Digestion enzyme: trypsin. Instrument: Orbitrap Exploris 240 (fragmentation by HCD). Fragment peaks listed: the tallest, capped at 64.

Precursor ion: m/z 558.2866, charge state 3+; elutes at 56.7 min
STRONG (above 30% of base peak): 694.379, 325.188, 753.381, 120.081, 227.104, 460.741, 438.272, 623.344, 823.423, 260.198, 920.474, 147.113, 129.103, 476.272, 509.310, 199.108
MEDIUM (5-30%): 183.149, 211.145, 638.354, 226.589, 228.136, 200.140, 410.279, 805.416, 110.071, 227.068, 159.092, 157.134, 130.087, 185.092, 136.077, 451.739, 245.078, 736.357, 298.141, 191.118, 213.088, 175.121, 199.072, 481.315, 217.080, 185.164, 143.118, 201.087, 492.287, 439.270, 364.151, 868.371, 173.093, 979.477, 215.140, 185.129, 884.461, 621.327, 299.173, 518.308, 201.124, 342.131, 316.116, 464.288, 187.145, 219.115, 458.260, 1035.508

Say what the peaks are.
ion	m/z
y1 +K	147.113
y2 +L	260.198
y4 +SE	476.272
y5 +F	623.344
y6 +A	694.379
y7 +E	823.423
y8 +P	920.474
y8++	460.741
y9 +D	1035.508
b2 +PL	211.145
b3 +N	325.188
b4 +L	438.272
b5 +A	509.310
b6 +E	638.354
b7 +D	753.381
b9 +PE	979.477
y1-H2O	129.103
y1-NH3	130.087
y4-H2O	458.260
y7-H2O	805.416
y8-H2O++	451.739
b5-NH3	492.287
b6-NH3	621.327
b7-NH3	736.357
a2	183.149
a4	410.279
a5	481.315
int(LA-CO)	157.134
int(AE-CO)	173.093
int(DP-CO)	185.092
int(LA)	185.129
int(AF-CO)	191.118
int(PE-CO)	199.108
int(LN-CO)	200.140
int(AE)	201.087
int(DP)	213.088
int(AF)	219.115
int(ED-H2O)	227.068
int(PE)	227.104
int(LN)	228.136
int(ED)	245.078
int(PEA)	298.141
int(NLA)	299.173
int(AED)	316.116
int(EDP)	342.131
int(FSE)	364.151
imm F	120.081

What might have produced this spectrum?
1. PLNLAEDPEAFSELK - 0.99